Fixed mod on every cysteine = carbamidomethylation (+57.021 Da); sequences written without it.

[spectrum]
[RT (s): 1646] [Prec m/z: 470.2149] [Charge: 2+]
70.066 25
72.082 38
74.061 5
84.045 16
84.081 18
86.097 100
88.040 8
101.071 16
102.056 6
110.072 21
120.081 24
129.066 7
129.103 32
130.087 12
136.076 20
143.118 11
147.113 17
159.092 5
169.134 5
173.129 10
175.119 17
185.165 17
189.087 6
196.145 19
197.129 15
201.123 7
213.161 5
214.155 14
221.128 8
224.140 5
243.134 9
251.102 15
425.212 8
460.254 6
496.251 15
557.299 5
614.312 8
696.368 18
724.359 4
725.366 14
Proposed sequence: no peptide assigned

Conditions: Protease for the digest: trypsin. Fragmentation method: HCD.